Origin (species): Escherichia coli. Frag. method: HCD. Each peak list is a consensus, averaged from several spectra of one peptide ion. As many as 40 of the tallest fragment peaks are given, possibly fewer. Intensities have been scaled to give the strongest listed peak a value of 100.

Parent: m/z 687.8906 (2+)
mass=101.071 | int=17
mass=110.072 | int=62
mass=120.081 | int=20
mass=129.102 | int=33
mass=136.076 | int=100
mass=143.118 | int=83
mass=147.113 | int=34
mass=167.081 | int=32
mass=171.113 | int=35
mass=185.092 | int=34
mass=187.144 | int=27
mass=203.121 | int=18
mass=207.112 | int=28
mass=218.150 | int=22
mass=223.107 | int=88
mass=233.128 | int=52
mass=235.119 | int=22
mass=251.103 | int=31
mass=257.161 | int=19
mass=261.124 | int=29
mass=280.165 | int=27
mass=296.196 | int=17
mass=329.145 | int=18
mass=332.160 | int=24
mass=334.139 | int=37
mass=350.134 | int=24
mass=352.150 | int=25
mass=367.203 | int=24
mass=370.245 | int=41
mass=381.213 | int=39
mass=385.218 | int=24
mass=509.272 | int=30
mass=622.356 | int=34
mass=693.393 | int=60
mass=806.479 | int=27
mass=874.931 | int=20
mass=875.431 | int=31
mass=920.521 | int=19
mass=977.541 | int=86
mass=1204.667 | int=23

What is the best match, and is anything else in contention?
1. GLGGLGNLALQYAK: 0.99

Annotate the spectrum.
ion	m/z
immonium Q	101.071
y1-H2O+	129.102
immonium Y	136.076
a2+	143.118
y1+	147.113
b2+	171.113
y2+	218.150
y3+	381.213
y4+	509.272
y5+	622.356
y6+	693.393
y7+	806.479
y8+	920.521
y9+	977.541
y12+	1204.667